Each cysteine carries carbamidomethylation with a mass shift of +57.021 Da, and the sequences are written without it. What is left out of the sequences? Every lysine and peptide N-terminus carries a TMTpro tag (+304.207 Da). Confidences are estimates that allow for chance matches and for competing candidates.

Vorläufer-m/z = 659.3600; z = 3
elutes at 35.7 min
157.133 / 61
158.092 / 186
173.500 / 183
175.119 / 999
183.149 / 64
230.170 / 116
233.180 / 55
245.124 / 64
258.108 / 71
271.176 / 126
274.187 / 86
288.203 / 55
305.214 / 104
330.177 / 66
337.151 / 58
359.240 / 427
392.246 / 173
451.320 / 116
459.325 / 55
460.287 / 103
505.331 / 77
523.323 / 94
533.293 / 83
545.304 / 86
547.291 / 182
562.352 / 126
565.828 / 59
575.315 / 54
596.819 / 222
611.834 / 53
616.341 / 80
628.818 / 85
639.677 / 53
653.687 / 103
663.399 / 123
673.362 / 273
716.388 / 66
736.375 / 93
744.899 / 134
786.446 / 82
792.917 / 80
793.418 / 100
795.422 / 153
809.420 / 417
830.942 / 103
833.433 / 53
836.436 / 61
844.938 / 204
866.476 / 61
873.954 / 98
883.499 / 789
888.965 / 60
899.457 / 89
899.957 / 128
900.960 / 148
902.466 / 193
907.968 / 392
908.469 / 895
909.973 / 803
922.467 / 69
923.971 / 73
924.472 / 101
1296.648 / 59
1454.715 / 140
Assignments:
| m/z | ion |
|---|---|
| 175.119 | y1 +R |
| 288.203 | y2 +L |
| 359.240 | y3 +A |
| 545.304 | y5 +GE |
| 616.341 | y6 +A |
| 673.362 | y7 +G |
| 786.446 | y8 +L |
| 883.499 | y9 +P |
| 736.375 | y14 2+ |
| 792.917 | y15 2+ +I |
| 392.246 | b1 +S |
| 505.331 | b2 +I |
| 562.352 | b3 +G |
| 663.399 | b4 +T |
| 547.291 | b7 2+ +CNR |
| 716.388 | b11 2+ |
| 744.899 | b12 2+ +G |
| 809.420 | b13 2+ +E |
| 844.938 | b14 2+ +A |
| 158.092 | y1-NH3 |
| 271.176 | y2-NH3 |
| 866.476 | y9-NH3 |
| 1296.648 | y12-NH3 |
| 1454.715 | y14-NH3 |
| 653.687 | parent-NH3 3+ |
| 258.108 | internal AGE |
| 305.214 | cleaved tag |
| 793.418 | y15 2+ isotope |
Top candidate: SIGTCNRPLGAGEALR, probability 0.99
Monoisotopic mass: 1975.0594 Da
Precursor mass error: -0.6 ppm
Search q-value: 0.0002
Neutral mass: 1975.058 Da

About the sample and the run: The material is from Rattus norvegicus. Whole brain lysed in urea, Lys-C and trypsin digestion, 11-plex or 16-plex TMT labelling, offline basic reversed-phase fractionation, acidic LC-MS/MS on Orbitrap Fusion. Experimental condition: material: whole brain. The protein sample was treated with trypsin for digestion. The instrument was Orbitrap Fusion, and the fragmentation method was HCD.